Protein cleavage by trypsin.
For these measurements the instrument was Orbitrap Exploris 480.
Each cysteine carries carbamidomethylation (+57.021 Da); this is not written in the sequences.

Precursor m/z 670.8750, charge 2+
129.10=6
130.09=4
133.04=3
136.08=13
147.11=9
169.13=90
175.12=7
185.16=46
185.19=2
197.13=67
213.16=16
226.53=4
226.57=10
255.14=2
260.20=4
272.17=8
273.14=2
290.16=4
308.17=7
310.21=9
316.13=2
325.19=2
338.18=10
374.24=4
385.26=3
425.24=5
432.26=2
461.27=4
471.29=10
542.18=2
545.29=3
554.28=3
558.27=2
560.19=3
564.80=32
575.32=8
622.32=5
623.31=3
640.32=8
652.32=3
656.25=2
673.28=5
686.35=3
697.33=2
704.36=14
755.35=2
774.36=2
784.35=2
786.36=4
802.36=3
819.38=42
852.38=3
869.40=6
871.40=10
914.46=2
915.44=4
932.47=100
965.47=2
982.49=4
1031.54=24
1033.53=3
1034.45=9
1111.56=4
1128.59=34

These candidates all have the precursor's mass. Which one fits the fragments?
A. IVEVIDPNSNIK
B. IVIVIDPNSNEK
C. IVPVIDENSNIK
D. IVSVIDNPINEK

Answer: C
Per candidate, the matched b and y ions number 8 for A, 4 for B, 13 for C and 4 for D.

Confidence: 99%
Interpreted peaks: y1-H2O = 129.10, y1-NH3 = 130.09, y1 = 147.11, int. VP-CO = 169.13, a2 = 185.16, int. VP = 197.13, b2 = 213.16, y2 = 260.20, b3 = 310.21, int. NSN = 316.13, y3 = 374.24, int. PVID = 425.24, y4 = 461.27, int. PVIDE = 554.28, y10++ = 564.80, y5 = 575.32, y6-H2O = 686.35, y6 = 704.36, y7-NH3 = 802.36, y7 = 819.38, y8-H2O = 914.46, y8-NH3 = 915.44, y8 = 932.47, y9 = 1031.54, y10-NH3 = 1111.56, y10 = 1128.59